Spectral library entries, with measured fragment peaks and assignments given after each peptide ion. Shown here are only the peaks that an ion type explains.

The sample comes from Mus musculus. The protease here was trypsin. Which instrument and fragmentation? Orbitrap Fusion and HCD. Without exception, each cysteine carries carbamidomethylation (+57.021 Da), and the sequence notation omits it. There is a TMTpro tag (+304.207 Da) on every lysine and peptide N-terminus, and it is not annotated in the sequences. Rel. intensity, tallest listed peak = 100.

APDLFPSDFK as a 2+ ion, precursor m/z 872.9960
897.503;100 y5
376.253;89 b1
451.322;49 y1
598.390;44 y2
588.334;42 b3
848.487;39 b5
1369.734;32 y9
701.418;30 b4
348.259;30 a1
305.215;24 cleaved tag
1044.573;18 y6
213.087;17 PD internal
120.081;16 imm. F
820.492;15 a5
1147.603;13 b8
1157.660;12 y7
326.172;12 PDL internal
713.419;9 y3
800.451;8 y4
447.188;6 FPSD internal
673.424;6 a4
ID confidence: 0.99

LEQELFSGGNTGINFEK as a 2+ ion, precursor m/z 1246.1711
804.446;100 b4
917.530;84 b5
451.322;77 y1
418.301;68 b1
305.216;55 cleaved tag
841.476;51 y4
547.344;47 b2
1237.656;40 prec-17^2
580.365;39 y2
727.433;35 y3
675.401;31 b3
776.449;26 a4
390.305;25 a1
1011.593;19 y6
ID confidence: 0.99

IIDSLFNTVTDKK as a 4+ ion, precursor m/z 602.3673
733.444;100 b4
120.081;97 imm. F
550.354;96 y4^2
451.323;84 y1
846.527;56 b5
418.302;39 b1
646.415;37 b3
442.317;35 y2^2
531.385;30 b2
ID confidence: 0.99

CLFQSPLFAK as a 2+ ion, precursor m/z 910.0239
451.324;100 y1
879.568;82 y5
725.402;63 b3
853.464;58 b4
940.493;51 b5
522.361;49 y2
465.249;48 b1
669.431;45 y3
966.601;43 y6
305.218;35 cleaved tag
578.333;28 b2
437.253;25 a1
550.339;19 a2
697.405;19 a3
1150.625;15 b7
912.502;15 a5
825.463;14 a4
ID confidence: 0.99